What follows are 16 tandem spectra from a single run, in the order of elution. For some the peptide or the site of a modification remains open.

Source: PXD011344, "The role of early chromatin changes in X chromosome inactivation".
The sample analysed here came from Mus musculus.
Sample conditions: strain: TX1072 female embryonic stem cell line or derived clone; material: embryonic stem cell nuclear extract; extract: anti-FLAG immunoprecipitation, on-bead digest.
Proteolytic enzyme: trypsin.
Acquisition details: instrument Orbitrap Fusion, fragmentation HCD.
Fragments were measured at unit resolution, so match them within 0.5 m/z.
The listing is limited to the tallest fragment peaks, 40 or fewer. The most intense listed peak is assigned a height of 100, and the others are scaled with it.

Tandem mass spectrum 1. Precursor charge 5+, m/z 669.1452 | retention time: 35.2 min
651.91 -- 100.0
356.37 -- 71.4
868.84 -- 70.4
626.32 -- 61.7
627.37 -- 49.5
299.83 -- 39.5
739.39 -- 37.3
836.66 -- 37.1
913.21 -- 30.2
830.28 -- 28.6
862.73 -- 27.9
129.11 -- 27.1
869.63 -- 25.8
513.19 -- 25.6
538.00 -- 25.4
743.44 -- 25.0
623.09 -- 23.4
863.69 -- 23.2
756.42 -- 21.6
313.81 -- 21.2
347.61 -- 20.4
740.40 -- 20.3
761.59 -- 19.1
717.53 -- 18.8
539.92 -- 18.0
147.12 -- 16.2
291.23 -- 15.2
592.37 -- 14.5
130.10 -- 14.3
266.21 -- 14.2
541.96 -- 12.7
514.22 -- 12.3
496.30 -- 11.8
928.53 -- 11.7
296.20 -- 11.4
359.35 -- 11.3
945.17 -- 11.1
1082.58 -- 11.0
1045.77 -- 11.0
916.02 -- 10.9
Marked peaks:
y1 +K	147.12
y6	717.53
y6(2+)	359.35
y9 +PTS(ph)	1082.58
y9(2+)	541.96
y10(2+) +T	592.37
y13(2+) +SSK	743.44
y16(2+) +PEL	913.21
y17(3+) +K	651.91
y18(2+) +H	1045.77
y23(3+)	868.84
b4	513.19
b5 +L	626.32
b5(2+)	313.81
b6 +L	739.39
y1-H2O	129.11
b4-NH3	496.30
b6 M+1	740.40
Ranking: {"FNHNLLPSETVHKPELSSKTPTS(ph)PKTLMK": "80%", "FNHNLLPSETVHKPELSSKTPT(ph)SPKTLMK": "5%", "something unlisted": "15%"}
The doubt is over which residue is modified.
Protein's organism: Mus musculus | Measured neutral mass: 3340.690 Da

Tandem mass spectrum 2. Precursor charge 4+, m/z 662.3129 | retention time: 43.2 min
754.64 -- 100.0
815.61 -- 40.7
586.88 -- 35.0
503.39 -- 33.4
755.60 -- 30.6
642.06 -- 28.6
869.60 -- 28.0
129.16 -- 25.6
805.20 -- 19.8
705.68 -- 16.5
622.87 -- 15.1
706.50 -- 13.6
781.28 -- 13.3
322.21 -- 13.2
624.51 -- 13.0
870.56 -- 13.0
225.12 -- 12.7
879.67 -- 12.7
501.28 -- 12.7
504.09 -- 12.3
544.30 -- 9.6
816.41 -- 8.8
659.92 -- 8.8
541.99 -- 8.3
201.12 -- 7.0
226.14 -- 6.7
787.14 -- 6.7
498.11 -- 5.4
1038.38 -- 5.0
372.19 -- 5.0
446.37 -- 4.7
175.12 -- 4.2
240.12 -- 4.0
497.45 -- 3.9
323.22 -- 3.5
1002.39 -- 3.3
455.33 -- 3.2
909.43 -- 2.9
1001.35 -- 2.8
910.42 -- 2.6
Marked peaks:
y1 +R	175.12
y2 +F	322.21
y9(2+)	541.99
y11(2+) +SL	642.06
y12(2+) +Q	705.68
y13(2+) +P	754.64
y13(3+)	503.39
y14(2+) +T	805.20
y15(2+) +E	869.60
b2 +SH	225.12
b3 +F	372.19
b4 +E	501.28
b6 +C(triox)E	781.28
b7 +K	909.43
b7(2+)	455.33
b8 +E	1038.38
y17-H2O(3+)	659.92
y16(3+) or b16-H2O(3+)	622.87
Ranking: {"SHFEC(triox)EKETPQSLAFTRGEVFR": "85%", "something unlisted": "15%"}
Modifications: trioxidation on C5 | Precursor mass error: +1.7 ppm | Matched intensity: 55% | Protein's organism: Mus musculus | Measured neutral mass: 2645.222 Da | Stretches of unproven order: S1-H2, C5-E6, S12-L13, A14-V20

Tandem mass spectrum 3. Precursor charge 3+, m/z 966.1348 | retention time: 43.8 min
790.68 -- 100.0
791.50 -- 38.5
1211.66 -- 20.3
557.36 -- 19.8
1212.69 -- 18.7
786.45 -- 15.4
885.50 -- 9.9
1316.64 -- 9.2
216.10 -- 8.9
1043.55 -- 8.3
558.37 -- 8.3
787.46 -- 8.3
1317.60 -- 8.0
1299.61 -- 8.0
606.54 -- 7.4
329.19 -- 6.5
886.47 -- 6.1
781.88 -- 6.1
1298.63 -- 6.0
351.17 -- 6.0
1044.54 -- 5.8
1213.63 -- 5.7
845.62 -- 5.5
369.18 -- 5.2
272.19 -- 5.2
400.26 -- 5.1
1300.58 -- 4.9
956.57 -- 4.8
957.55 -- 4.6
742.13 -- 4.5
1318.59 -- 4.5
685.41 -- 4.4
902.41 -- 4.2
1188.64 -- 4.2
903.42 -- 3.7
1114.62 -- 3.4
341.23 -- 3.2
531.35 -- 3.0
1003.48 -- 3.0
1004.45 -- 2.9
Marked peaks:
y2 +PR	272.19
y5 +PTS	557.36
y6 +Q	685.41
y7 +T	786.45
y8 +V	885.50
y9 +A	956.57
y10 +S	1043.55
y11 +A	1114.62
y12 +P	1211.66
y12(2+)	606.54
y15(2+) +PSS	742.13
y16(2+) +P	790.68
b2 +SQ	216.10
b3 +L	329.19
b4 +A	400.26
b5 +M	531.35
b8 +DQQ	902.41
b9 +T	1003.48
b11 +GQ	1188.64
b12 +Q	1316.64
y3-H2O	341.23
y17-H2O(2+)	845.62
b12-NH3	1299.61
y5 M+1	558.37
y7 M+1	787.46
y8 M+1	886.47
y10 M+1	1044.54
y12 M+1	1212.69
b12-NH3 M+1	1300.58
b12 M+1	1317.60
Ranking: {"SQLAMDQQTGQQPPSSPASAVTQPTSPR as its M+1 isotope": "80%", "something unlisted": "20%"}
Measured neutral mass: 2895.383 Da (M+1 peak)

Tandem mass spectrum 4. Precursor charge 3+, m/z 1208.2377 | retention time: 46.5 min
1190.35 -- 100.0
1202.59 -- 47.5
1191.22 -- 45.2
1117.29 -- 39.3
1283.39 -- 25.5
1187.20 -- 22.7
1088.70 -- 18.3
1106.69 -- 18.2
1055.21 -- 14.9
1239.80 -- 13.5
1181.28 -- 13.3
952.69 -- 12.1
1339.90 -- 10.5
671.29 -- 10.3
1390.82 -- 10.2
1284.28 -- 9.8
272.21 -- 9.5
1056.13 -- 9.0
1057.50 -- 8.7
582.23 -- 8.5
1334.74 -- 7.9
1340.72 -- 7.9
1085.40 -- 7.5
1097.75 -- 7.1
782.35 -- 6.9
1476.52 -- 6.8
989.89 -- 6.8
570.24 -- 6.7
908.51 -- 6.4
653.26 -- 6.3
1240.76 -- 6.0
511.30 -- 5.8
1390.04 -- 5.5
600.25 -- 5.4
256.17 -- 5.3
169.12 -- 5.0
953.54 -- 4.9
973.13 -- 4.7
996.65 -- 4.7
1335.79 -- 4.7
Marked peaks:
y16(2+)	908.51
y22(2+)	1190.35
y23(2+) +V	1239.80
y24(2+) +S	1283.39
y25(2+) +L	1339.90
y26(2+) +T	1390.04
y28(2+) +GD	1476.52
y33(3+)	1117.29
b7	600.25
b8 +A	671.29
y22-H2O(2+)	1181.28
b3-H2O	256.17
b6-H2O	511.30
b7-H2O	582.23
b8-H2O	653.26
y31-H2O(3+) or y31-NH3(3+)	1055.21
b12 or y19(2+)	1057.50
Ranking: {"GDTPASAAGDTLSVPAPAVQHEDTIKTECPNTNEGK as its M+1 isotope": "55%", "GDTPASAAGDTLSVPAPAVQ(deam)HEDTIKTECPNTNEGK": "15%", "GDTPASAAGDTLSVPAPAVQHEDTIKTECPNTN(deam)EGK": "5%", "GDTPASAAGDTLSVPAPAVQHEDTIKTECPN(deam)TNEGK": "5%", "something unlisted": "20%"}
Measured neutral mass: 3621.691 Da (M+1 peak)

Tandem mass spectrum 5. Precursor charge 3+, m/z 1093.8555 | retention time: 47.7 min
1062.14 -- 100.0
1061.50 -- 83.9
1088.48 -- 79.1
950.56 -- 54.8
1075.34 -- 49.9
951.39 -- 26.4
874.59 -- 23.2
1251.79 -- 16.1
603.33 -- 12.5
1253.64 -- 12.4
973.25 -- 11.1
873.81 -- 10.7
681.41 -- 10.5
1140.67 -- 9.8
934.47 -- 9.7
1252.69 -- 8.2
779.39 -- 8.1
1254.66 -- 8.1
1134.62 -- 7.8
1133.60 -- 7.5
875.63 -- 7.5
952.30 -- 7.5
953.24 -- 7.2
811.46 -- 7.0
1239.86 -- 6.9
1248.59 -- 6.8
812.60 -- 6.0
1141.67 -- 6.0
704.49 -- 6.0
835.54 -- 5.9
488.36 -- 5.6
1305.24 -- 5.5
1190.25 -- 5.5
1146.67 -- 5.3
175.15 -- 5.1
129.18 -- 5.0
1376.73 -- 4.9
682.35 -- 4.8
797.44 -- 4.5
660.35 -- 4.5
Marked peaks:
y1 +R	175.15
y5	603.33
y6 +T	704.49
y8 +GL	874.59
y11 +TGT	1133.60
y12 +D	1248.59
y18(3+)	660.35
b6	779.39
b17(2+)	950.56
b6-H3PO4	681.41
b8-H3PO4	835.54
b9-NH3	973.25
b20-H3PO4(2+)	1075.34
b24-H3PO4(2+)	1239.86
parent-H3PO4(3+)	1061.50
b6-H3PO4 M+1	682.35
y8 M+1	875.63
Ranking: {"VQVERS(ph)PGGTPLNNKENMDTGTGLTPVMTR": "55%", "VQVERSPGGT(ph)PLNNKENMDTGTGLTPVMTR": "15%", "something unlisted": "30%"}
The doubt is over which residue is modified.
Measured neutral mass: 3278.545 Da

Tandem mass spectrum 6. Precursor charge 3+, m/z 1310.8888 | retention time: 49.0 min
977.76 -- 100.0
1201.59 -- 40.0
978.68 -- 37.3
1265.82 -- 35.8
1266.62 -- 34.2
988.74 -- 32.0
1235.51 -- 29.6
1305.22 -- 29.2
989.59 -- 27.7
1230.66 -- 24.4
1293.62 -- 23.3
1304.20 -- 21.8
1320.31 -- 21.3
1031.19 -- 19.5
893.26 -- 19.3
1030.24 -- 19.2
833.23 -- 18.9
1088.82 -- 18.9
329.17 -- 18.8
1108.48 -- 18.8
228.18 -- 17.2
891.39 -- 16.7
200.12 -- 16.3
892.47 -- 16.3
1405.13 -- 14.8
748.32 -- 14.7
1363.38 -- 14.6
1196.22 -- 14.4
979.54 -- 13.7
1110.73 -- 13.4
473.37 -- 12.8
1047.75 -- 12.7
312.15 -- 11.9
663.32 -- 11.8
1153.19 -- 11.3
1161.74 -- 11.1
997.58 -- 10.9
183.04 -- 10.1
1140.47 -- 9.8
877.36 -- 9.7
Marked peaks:
y4	473.37
y7 +GCD	748.32
y8 +E	877.36
y12	1293.62
y34(3+)	1201.59
b2 +QV	228.18
b3 +T	329.17
b27(2+)	1405.13
b3-NH3	312.15
b9-NH3	891.39
b20-H2O(2+)	1031.19
a2	200.12
b22(2+) or y22-H2O(2+)	1161.74
Ranking: {"QVTPGPATRPGYSDYTQGDSWGEGEGDEDEGCDQVAR as its M+1 isotope": "90%"}
Modifications: none | Matched intensity: 27% | Protein's organism: Mus musculus | Measured neutral mass: 3929.645 Da (M+1 peak) | Stretches of unproven order: Q1-V2, P4-E25, G26-D27, E28-D29, G31-D33, Q34-R37

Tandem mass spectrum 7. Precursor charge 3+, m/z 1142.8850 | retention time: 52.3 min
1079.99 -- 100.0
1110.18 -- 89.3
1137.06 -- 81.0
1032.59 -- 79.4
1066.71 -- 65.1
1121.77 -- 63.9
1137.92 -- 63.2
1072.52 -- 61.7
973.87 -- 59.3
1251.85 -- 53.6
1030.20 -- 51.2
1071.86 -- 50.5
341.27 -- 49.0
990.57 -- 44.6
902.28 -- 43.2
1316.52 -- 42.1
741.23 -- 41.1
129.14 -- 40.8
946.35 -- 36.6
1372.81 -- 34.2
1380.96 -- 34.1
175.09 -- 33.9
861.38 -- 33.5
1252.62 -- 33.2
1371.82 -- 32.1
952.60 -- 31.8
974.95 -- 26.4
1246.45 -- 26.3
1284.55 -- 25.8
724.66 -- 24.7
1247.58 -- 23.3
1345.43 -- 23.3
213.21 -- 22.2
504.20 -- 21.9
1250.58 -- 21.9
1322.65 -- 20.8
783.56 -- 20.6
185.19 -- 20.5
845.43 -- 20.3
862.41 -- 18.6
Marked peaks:
y1 +R	175.09
y7	861.38
y10 +QKE	1246.45
y11 +V	1345.43
y15(2+)	845.43
y16(2+) +L	902.28
y19(2+) +PEE	1079.99
y22(2+) +SEK	1251.85
y23(2+) +E	1316.52
y27(3+)	1071.86
b2 +VL	213.21
b3 +Q	341.27
b4 +Y	504.20
b10-H2O	1250.58
a2	185.19
y8 or b17(2+)	990.57
y7 M+1	862.41
y10 M+1	1247.58
Ranking: {"VLQYYQESEKPEELGSVTVQKEYSSSFDR as its M+1 isotope": "85%", "something unlisted": "15%"}
Modifications: none | Matched intensity: 39% | Protein's organism: Mus musculus | Measured neutral mass: 3425.633 Da (M+1 peak) | Stretches of unproven order: V1-L2, Y5-Q6, S8-K10, P11-E13, G15-T18, Q20-E22, Y23-D28

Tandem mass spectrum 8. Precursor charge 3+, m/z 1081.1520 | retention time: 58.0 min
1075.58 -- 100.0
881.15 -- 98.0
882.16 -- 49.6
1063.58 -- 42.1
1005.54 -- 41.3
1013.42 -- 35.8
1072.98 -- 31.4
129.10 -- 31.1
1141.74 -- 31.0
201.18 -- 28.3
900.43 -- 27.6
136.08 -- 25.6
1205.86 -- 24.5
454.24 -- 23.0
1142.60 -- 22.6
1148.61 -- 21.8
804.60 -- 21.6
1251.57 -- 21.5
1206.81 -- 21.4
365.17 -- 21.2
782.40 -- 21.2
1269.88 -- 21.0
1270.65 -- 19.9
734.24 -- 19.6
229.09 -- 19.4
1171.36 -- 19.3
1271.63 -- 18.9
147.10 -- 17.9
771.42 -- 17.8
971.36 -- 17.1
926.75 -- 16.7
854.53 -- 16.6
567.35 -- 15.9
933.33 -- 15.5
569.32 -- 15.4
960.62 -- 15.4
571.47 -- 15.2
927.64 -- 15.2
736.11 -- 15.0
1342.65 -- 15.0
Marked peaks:
y1 +K	147.10
y3 +SM	365.17
y6 +YNE	771.42
y7 +E	900.43
y8 +I	1013.42
y9(2+) +K	571.47
y10 +E	1270.65
y12(2+) +EA	736.11
y18(2+)	1141.74
y19(2+) +Q	1205.86
y20(2+) +K	1269.88
y23(3+) +DEE	971.36
b2 +DL	229.09
b10	1251.57
b13(2+) +LNE	804.60
b19(2+)	1171.36
y1-H2O	129.10
a2	201.18
imm Y	136.08
y10 M+1	1271.63
Ranking: {"DLTDEEKQEYLNEYEAEKIEYNESMK as its M+1 isotope": "70%", "DLTDEEKQEYLN(deam)EYEAEKIEYNESMK": "10%", "something unlisted": "20%"}
The extra dalton could be deamidation or an isotope peak.
Measured neutral mass: 3240.434 Da (M+1 peak)

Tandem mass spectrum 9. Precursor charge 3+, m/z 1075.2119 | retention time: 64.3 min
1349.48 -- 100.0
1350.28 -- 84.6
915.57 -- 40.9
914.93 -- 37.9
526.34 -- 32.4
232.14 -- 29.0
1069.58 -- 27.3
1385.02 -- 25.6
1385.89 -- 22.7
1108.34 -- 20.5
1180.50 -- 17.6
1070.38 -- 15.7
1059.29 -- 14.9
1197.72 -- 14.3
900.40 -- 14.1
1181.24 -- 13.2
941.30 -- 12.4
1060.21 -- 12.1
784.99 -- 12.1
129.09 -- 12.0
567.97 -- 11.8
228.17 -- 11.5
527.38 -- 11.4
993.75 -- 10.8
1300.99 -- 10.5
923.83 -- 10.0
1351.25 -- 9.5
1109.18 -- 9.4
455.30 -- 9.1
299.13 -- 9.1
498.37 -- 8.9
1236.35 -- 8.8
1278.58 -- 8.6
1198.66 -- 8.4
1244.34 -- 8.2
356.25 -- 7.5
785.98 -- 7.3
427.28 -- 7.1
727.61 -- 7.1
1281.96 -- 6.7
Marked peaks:
y2 +GR	232.14
y12(2+)	727.61
y13(2+) +D	784.99
y18(2+)	1059.29
y19(2+) +P	1108.34
y21(2+) +GS	1180.50
y22(2+) +Q	1244.34
y24(2+) +PL	1349.48
y25(2+) +A	1385.02
y25(3+)	923.83
b2 +KV	228.17
b3 +Q	356.25
b4 +V	455.30
b5 +A	526.34
b23(2+)	1236.35
a4	427.28
a5	498.37
b24(2+) or y23(2+)	1300.99
b5 M+1	527.38
Ranking: {"KVQVAPLQGSPPLSHDDRGFEVIEEFDGR as its M+1 isotope": "85%", "something unlisted": "15%"}
Modifications: none | Matched intensity: 48% | Protein's organism: Mus musculus | Measured neutral mass: 3222.614 Da (M+1 peak) | Stretches of unproven order: K1-V2, P6-L7, G9-S10, P12-D16, R18-I23, E24-D27, G28-R29

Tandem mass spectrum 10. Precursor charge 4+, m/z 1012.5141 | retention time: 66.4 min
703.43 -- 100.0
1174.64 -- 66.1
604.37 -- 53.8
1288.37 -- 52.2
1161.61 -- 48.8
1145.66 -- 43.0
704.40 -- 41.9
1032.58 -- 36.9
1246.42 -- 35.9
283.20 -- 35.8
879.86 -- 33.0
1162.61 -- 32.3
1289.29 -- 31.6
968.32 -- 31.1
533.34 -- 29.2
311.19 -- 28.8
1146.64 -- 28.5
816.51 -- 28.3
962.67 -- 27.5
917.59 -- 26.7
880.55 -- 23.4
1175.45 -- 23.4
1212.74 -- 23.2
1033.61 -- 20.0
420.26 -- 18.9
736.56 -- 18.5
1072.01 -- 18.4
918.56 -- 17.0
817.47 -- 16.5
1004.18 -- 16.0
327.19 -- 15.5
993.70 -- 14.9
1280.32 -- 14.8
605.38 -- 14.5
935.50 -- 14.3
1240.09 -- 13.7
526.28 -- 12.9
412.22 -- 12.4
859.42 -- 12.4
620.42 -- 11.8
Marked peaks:
y3 +NMR	420.26
y4 +L	533.34
y5 +A	604.37
y6 +V	703.43
y7 +I	816.51
y8 +T	917.59
y10 +ED	1161.61
y24(2+)	1288.37
y24(3+)	859.42
y33(3+)	1174.64
y35(3+) +TN	1246.42
b2 +FY	311.19
b3 +T	412.22
b4 +N	526.28
b8	935.50
b10 +PI	1145.66
b13(2+) +PQT	736.56
a2	283.20
y9 or b9	1032.58
y23(2+) or y35-H2O(3+)	1240.09
y5 M+1	605.38
y6 M+1	704.40
y7 M+1	817.47
y8 M+1	918.56
b10 M+1	1146.64
y10 M+1	1162.61
Ranking: {"FYTNPIAKPIPQTPESVGNKNNSSSNVEDTIVALNMR as its M+1 isotope": "70%", "something unlisted": "30%"}
Measured neutral mass: 4046.027 Da (M+1 peak)

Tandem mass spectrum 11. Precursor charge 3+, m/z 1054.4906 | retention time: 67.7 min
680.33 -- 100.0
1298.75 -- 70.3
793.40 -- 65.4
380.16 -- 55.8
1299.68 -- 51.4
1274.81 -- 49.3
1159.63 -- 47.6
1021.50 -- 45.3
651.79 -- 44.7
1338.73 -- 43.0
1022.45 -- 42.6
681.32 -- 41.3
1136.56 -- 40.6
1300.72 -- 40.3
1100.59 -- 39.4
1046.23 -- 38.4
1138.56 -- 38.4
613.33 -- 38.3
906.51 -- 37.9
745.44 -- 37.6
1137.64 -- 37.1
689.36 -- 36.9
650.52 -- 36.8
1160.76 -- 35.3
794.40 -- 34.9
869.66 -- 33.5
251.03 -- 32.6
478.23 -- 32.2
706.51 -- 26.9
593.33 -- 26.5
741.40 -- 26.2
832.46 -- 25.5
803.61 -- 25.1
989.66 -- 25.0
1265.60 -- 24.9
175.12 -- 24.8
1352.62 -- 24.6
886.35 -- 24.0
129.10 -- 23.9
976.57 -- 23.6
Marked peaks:
y1 +R	175.12
y4 +SES	478.23
y5 +D	593.33
y6 +S	680.33
y7 +L	793.40
y8 +L	906.51
y9 +D	1021.50
y10 +D	1136.56
y11 +E	1265.60
y12 +S	1352.62
b7	745.44
b8 +S	832.46
b14	1338.73
a1	129.10
y6 M+1	681.32
y7 M+1	794.40
Ranking: {"RLSTSSLSSTGSSSLLEDSEDDLLSDSESR as its M+1 isotope": "40%", "something unlisted": "60%"}
Measured neutral mass: 3160.450 Da (M+1 peak)

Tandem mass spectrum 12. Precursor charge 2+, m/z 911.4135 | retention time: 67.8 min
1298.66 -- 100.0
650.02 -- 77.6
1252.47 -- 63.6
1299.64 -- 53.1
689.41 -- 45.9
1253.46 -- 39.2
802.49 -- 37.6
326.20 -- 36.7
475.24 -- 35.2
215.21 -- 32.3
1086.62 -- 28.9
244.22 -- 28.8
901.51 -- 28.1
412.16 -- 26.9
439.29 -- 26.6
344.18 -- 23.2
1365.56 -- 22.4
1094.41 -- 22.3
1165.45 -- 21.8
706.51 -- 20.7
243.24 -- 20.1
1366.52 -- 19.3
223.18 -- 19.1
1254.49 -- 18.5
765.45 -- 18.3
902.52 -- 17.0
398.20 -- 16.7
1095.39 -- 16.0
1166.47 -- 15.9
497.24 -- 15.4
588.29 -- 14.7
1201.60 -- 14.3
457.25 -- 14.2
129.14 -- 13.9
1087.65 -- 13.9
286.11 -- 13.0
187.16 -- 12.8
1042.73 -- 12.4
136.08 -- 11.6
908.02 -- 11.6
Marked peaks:
y2 +PK	244.22
y10	1094.41
y11 +A	1165.45
y12 +S	1252.47
y13 +L	1365.56
b2 +EL	243.24
b3 +T	344.18
b4 +L	457.25
y1-H2O	129.14
b3-H2O	326.20
b4-H2O	439.29
a2	215.21
y10 M+1	1095.39
y11 M+1	1166.47
y12 M+1	1253.46
y13 M+1	1366.52
Ranking: {"ELTLLSACNAD(-h2o)SCQM(ox)PK": "30%", "ELTLLSACNADS(-h2o)CQM(ox)PK": "25%", "ELTLLS(-h2o)ACNADSCQM(ox)PK": "5%", "something unlisted": "40%"}
The doubt is over which residue is modified.
Measured neutral mass: 1820.812 Da

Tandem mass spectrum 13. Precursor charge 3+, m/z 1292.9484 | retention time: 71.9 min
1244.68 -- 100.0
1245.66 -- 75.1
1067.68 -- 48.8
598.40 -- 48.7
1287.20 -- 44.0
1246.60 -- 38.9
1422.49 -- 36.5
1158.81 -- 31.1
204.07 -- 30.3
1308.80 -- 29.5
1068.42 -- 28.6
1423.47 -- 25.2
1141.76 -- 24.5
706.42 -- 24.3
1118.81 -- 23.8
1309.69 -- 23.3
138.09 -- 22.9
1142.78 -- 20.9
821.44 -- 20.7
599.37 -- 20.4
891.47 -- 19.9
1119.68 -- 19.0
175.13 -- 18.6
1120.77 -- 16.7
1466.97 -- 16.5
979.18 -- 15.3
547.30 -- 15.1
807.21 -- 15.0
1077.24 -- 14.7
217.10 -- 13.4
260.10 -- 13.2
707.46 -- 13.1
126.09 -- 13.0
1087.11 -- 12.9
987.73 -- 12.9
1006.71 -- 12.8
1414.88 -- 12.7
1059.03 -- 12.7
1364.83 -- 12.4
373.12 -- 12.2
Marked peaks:
y1 +R	175.13
y7	891.47
y8 +D	1006.71
y20(2+)	1118.81
y24(2+)	1308.80
y28(2+)	1466.97
b24(2+)	1158.81
a2	217.10
a6	547.30
Ranking: {"MLTTAGQAAVGSGDAHGDRSVFADAQLGNADIEMTLER as its M+1 isotope": "35%", "something unlisted": "65%"}
Measured neutral mass: 3875.823 Da (M+1 peak)

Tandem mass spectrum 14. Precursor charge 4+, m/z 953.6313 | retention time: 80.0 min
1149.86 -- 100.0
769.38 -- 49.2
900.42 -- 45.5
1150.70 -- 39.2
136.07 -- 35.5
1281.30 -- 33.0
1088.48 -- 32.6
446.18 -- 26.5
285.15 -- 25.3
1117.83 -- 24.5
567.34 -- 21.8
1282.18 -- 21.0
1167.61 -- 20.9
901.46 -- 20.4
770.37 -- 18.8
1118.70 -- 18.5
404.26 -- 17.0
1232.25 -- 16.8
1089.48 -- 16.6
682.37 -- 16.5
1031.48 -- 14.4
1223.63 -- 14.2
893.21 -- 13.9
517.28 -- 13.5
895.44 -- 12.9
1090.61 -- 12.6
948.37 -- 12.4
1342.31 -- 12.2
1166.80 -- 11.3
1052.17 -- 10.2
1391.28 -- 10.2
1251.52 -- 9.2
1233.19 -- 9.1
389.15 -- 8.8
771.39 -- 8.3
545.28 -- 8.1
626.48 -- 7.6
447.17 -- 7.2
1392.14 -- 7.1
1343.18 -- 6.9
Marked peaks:
y4	404.26
y5 +Y	567.34
y6 +D	682.37
y7 +S	769.38
y8 +M	900.42
y9 +M	1031.48
y10 +G	1088.48
y11 +Y	1251.52
y11(2+)	626.48
b2 +FH	285.15
b17(2+)	1052.17
b19(2+) +DD	1166.80
b20(2+) +L	1223.63
b21(2+) +D	1281.30
b23(2+) +YG	1391.28
b15-H3PO4(2+)	893.21
b21-H3PO4(2+)	1232.25
b23-H3PO4(2+)	1342.31
imm Y	136.07
y7 M+1	770.37
y8 M+1	901.46
y10 M+1	1089.48
Ranking: {"FHPEPYGLEDDQRS(ph)MGYDDLDYGMMSDYGTAR": "60%", "FHPEPYGLEDDQRSMGY(ph)DDLDYGMMSDYGTAR": "20%", "something unlisted": "20%"}
The doubt is over which residue is modified.
Measured neutral mass: 3810.496 Da

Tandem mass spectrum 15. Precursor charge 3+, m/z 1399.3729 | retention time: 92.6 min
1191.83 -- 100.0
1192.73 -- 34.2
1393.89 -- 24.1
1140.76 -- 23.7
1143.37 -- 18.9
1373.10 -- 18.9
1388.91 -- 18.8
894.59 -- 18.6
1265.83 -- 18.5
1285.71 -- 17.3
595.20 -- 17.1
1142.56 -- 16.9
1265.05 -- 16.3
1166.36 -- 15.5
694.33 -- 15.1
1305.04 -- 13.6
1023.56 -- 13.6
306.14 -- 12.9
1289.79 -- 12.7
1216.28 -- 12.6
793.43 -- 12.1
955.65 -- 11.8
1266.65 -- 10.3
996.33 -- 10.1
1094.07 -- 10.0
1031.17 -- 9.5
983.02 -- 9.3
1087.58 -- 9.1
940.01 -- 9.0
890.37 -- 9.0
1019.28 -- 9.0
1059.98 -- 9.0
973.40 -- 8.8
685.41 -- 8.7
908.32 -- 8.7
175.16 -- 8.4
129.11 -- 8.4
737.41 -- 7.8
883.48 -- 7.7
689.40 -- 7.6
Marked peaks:
y1 +R	175.16
y2 +M	306.14
y5 +SSD	595.20
y6 +V	694.33
y7 +V	793.43
y8 +T	894.59
y19(2+)	1143.37
b8	973.40
b9 +N	1087.58
b12(2+) +PNA	685.41
b23(2+)	1373.10
b8-H2O	955.65
y12 or y33-H2O(3+)	1265.83
Ranking: {"IRLYAVEKNPNAVVTLENWQFEEWGSQVTVVSSDMR as its M+1 isotope": "85%", "something unlisted": "15%"}
Modifications: none | Matched intensity: 29% | Protein's organism: Mus musculus | Measured neutral mass: 4195.097 Da (M+1 peak) | Stretches of unproven order: I1-K8, P10-A12, V13-E17, N18-E23, W24-V28, S32-D34

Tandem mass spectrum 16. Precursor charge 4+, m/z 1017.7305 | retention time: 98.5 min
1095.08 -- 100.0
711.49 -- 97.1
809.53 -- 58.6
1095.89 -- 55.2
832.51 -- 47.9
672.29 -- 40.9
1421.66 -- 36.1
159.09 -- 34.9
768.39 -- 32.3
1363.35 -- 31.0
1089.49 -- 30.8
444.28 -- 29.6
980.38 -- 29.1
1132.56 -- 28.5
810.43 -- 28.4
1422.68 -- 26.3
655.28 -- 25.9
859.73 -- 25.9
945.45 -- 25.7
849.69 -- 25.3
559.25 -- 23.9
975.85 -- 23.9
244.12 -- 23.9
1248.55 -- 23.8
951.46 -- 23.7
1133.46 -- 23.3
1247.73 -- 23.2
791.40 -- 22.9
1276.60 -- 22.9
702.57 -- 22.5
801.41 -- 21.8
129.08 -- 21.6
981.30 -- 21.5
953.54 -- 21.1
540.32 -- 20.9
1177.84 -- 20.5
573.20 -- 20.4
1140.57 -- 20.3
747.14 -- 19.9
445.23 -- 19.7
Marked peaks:
y8	980.38
y12	1421.66
y12(2+)	711.49
y14(2+) +PV	809.53
y28(3+)	1095.08
y29(3+) +L	1132.56
b5	559.25
b6 +L	672.29
y1-H2O	129.08
y4-NH3	444.28
b6-NH3	655.28
b7-NH3	768.39
b17(2+) or y24(3+)	951.46
imm W	159.09
y8 M+1	981.30
y12 M+1	1422.68
Ranking: {"NSNENLLPGYLKPETMVMMWTPVPNTEMSWDKEGK as its M+1 isotope": "50%", "something unlisted": "50%"}
Measured neutral mass: 4066.893 Da (M+1 peak)